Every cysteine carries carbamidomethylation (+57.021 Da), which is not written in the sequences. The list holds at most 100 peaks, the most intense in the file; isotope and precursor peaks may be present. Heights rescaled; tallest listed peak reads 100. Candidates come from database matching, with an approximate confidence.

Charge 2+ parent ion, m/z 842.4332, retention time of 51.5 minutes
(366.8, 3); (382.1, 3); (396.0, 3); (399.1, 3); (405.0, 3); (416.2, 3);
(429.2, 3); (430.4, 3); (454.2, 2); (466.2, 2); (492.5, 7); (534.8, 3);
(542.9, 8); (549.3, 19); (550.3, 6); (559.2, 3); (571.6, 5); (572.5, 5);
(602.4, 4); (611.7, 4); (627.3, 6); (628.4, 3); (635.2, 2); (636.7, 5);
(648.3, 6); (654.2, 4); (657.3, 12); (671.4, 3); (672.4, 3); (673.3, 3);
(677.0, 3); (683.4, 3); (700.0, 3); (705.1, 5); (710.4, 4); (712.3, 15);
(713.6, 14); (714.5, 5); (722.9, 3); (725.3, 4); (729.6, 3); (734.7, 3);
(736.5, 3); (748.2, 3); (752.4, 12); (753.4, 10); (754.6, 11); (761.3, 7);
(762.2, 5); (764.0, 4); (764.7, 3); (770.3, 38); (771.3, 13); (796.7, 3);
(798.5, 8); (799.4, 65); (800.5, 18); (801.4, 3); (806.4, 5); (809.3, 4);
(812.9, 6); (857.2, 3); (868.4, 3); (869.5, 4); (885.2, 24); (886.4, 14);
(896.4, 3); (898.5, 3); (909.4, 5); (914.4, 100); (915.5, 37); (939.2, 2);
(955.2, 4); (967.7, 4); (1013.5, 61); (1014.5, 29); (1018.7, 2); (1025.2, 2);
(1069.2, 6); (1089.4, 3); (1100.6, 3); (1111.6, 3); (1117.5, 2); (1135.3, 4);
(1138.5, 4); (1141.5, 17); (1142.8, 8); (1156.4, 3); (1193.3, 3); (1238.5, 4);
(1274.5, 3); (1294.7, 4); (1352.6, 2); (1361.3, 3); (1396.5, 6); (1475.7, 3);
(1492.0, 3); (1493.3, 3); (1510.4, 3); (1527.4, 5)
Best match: [Gln->pyro-Glu]-QFLGNKVDSYGGFLR (99%)
Mods: cyclisation to pyroglutamate on the N-terminus | Chemical formula: C78H114N20O22 | Theoretical neutral mass: 1682.8417 Da | Error: +6.0 ppm | Intensity explained: 63% | Backbone bonds with an ion: 10 of 14 | Protein: Basement membrane-specific heparan sulfate proteoglycan core protein (Hspg2, Q05793) | Location: 601-615 | Taxon: Mus musculus | Measured neutral mass: 1682.852 Da
Marked peaks: 549.3 = y5, 712.3 = y6, 799.4 = y7, 914.4 = y8, 1013.5 = y9, 1141.5 = y10, 657.3 = y12 2+, 713.6 = y13 2+, 429.2 = b4, 671.4 = b6, 770.3 = b7, 885.2 = b8, 1396.5 = b13, 896.4 = y8-H2O, 1238.5 = y11-NH3, 1294.7 = y12-H2O, 654.2 = b6-NH3, 752.4 = b7-H2O, 868.4 = b8-NH3, 1117.5 = b10-H2O, 550.3 = y5 isotope, 771.3 = b7 isotope, 800.5 = y7 isotope, 915.5 = y8 isotope, 1014.5 = y9 isotope

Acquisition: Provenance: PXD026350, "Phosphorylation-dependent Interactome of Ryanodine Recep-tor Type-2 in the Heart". Species: Mus musculus. The study maps proteins that bind the cardiac ryanodine receptor RyR2 in mouse ventricles and asks how phosphorylation at serine 2814 changes these interactions. Wild-type ventricular lysates were pulled down with anti-RyR2 antibody, IgG isotype control or beads only. Parallel anti-RyR2 pull-downs were done from wild-type, S2814A (non-phosphorylatable) and S2814D (phosphomimetic) knock-in mice. Recorded for this sample: material: heart ventricle lysate. The enzyme used for digestion was trypsin. These are CID spectra acquired on LTQ Orbitrap Discovery. Fragment masses are of low resolution, good to about 0.5 m/z.